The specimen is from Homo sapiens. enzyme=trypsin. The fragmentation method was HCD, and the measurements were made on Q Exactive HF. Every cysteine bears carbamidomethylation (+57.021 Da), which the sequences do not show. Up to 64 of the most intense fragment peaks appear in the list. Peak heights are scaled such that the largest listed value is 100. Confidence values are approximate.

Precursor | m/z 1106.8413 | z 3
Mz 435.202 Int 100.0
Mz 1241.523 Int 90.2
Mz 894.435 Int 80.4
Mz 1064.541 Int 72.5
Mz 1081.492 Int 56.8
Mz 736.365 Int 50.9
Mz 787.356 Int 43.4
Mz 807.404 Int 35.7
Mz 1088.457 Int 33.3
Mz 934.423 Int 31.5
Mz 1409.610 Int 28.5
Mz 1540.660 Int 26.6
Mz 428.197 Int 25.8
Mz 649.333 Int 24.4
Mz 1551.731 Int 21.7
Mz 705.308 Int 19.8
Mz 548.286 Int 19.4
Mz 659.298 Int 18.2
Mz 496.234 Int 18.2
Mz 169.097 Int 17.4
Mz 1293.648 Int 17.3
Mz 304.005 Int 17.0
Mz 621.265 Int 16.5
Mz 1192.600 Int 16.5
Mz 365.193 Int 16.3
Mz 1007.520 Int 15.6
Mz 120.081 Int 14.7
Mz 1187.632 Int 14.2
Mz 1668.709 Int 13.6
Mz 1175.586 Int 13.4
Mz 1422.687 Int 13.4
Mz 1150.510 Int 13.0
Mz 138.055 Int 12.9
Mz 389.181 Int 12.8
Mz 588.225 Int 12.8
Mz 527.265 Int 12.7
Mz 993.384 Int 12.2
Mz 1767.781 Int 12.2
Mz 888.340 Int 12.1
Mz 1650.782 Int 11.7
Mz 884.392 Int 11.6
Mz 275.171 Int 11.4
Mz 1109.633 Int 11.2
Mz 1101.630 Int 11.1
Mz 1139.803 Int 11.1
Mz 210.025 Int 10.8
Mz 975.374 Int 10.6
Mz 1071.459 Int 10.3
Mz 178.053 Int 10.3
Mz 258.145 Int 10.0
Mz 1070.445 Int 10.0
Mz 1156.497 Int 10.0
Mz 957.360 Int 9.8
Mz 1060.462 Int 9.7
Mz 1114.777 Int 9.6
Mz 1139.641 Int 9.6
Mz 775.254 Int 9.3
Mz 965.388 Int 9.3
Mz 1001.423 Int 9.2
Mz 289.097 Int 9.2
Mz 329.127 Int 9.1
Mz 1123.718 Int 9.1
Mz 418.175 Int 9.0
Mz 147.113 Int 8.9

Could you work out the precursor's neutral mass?
It is 3317.502 Da, since (m/z − 1.00728) × 3 gives that value.

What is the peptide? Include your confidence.
1. HGAVMYQFFCPAMQVEETQGLSASTICQK | confident, 99%

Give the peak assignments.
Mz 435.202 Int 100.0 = y(3)
Mz 1241.523 Int 90.2 = b(10)
Mz 894.435 Int 80.4 = y(8)
Mz 1064.541 Int 72.5 = y(10)
Mz 1081.492 Int 56.8 = b(9)
Mz 736.365 Int 50.9 = y(6)
Mz 787.356 Int 43.4 = b(7)
Mz 807.404 Int 35.7 = y(7)
Mz 1088.457 Int 33.3 = unassigned
Mz 934.423 Int 31.5 = b(8)
Mz 1409.610 Int 28.5 = b(12)
Mz 1540.660 Int 26.6 = b(13)
Mz 428.197 Int 25.8 = int PAMQ
Mz 649.333 Int 24.4 = y(5)
Mz 1551.731 Int 21.7 = y(14)
Mz 705.308 Int 19.8 = b(12)++
Mz 548.286 Int 19.4 = y(4)
Mz 659.298 Int 18.2 = b(6)
Mz 496.234 Int 18.2 = b(5)
Mz 169.097 Int 17.4 = int PA
Mz 1293.648 Int 17.3 = y(12)
Mz 304.005 Int 17.0 = unassigned
Mz 621.265 Int 16.5 = b(10)++
Mz 1192.600 Int 16.5 = y(11)
Mz 365.193 Int 16.3 = b(4)
Mz 1007.520 Int 15.6 = y(9)
Mz 120.081 Int 14.7 = imm(F)
Mz 1187.632 Int 14.2 = unassigned
Mz 1668.709 Int 13.6 = b(14)
Mz 1175.586 Int 13.4 = unassigned
Mz 1422.687 Int 13.4 = y(13)
Mz 1150.510 Int 13.0 = unassigned
Mz 138.055 Int 12.9 = unassigned
Mz 389.181 Int 12.8 = unassigned
Mz 588.225 Int 12.8 = unassigned
Mz 527.265 Int 12.7 = int PAMQV
Mz 993.384 Int 12.2 = unassigned
Mz 1767.781 Int 12.2 = b(15)
Mz 888.340 Int 12.1 = unassigned
Mz 1650.782 Int 11.7 = unassigned
Mz 884.392 Int 11.6 = b(15)++
Mz 275.171 Int 11.4 = y(2)
Mz 1109.633 Int 11.2 = unassigned
Mz 1101.630 Int 11.1 = unassigned
Mz 1139.803 Int 11.1 = unassigned
Mz 210.025 Int 10.8 = unassigned
Mz 975.374 Int 10.6 = unassigned
Mz 1071.459 Int 10.3 = unassigned
Mz 178.053 Int 10.3 = unassigned
Mz 258.145 Int 10.0 = y(2)-NH3
Mz 1070.445 Int 10.0 = unassigned
Mz 1156.497 Int 10.0 = b(20)++
Mz 957.360 Int 9.8 = unassigned
Mz 1060.462 Int 9.7 = unassigned
Mz 1114.777 Int 9.6 = unassigned
Mz 1139.641 Int 9.6 = unassigned
Mz 775.254 Int 9.3 = unassigned
Mz 965.388 Int 9.3 = unassigned
Mz 1001.423 Int 9.2 = unassigned
Mz 289.097 Int 9.2 = int CQ
Mz 329.127 Int 9.1 = int CPA
Mz 1123.718 Int 9.1 = unassigned
Mz 418.175 Int 9.0 = y(3)-NH3
Mz 147.113 Int 8.9 = y(1)